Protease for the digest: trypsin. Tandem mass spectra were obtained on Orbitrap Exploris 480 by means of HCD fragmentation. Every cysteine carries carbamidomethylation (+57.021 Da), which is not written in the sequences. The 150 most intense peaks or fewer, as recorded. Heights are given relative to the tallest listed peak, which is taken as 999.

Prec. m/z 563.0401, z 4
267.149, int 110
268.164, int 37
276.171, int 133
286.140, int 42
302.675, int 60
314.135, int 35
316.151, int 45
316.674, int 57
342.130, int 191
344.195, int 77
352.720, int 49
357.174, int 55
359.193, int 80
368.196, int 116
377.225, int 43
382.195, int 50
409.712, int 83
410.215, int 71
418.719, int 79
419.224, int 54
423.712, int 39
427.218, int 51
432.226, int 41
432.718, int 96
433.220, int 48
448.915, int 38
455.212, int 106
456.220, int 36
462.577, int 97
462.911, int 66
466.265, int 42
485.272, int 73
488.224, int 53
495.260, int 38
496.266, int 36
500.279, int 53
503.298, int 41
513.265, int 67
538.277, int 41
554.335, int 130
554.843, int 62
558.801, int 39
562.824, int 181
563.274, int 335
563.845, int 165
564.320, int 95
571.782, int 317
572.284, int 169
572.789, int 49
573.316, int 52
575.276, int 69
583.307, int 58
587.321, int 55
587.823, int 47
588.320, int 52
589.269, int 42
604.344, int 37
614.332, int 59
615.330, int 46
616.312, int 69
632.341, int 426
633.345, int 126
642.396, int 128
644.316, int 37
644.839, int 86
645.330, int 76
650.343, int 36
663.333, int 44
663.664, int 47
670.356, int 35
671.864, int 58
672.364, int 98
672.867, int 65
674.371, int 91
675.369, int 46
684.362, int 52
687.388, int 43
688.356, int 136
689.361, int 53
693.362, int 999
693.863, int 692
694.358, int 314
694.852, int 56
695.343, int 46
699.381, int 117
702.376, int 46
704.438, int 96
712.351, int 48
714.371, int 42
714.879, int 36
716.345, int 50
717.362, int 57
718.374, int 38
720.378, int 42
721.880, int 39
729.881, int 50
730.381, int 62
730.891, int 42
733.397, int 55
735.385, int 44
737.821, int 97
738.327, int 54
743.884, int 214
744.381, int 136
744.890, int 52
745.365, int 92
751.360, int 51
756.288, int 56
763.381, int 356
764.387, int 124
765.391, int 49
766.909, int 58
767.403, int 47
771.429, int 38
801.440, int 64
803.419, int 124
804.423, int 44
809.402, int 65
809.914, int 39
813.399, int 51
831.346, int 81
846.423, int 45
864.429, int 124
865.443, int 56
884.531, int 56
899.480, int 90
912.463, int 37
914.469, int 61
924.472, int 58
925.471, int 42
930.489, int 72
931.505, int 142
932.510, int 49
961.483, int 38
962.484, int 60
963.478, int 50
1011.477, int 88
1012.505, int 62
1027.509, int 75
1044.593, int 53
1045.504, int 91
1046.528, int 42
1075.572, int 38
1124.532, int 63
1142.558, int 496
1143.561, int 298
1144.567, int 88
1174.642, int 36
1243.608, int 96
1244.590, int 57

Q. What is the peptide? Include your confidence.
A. FKGLGEMTPDELKETTLDPK
Est. probability: 99%

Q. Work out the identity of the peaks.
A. 693.362: y12++; 693.863: y12++ iso1; 632.341: b6; 763.381: b7; 694.358: y12++ iso2; 743.884: y13++; 342.130: internal-PDE; 931.505: y8; 744.381: y13++ iso1; 276.171: b2; 633.345: b6 iso1; 864.429: b8; 764.387: b7 iso1; 803.419: y7; 455.212: internal-PDEL; 462.577: y12+++; 432.718: b8++; 745.365: b7-H2O; 674.371: y6; 644.839: y11++; 359.193: y3; 462.911: y12+++ iso1; 809.402: y14++; 614.332: b6-H2O; 583.307: internal-PDELK; 316.674: b6++; 587.321: y10++; 1044.593: y9; 588.320: y10++ iso2; 684.362: y12-H2O++; 427.218: internal-TLDP; 382.195: b7++; 765.391: b7 iso2; 932.510: y8 iso1; 712.351: internal-PDELKE; 433.220: b8++ iso1; 587.823: y10++ iso1; 675.369: y6 iso1; 615.330: b6-H2O iso1; 846.423: b8-H2O; 735.385: a7; 804.423: y7 iso1; 503.298: b5; 423.712: b8-H2O++; 961.483: b9; 604.344: a6; 456.220: internal-PDEL iso1; 314.135: internal-TPD

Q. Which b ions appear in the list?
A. b2, b5, b6, b7, b8 and b9.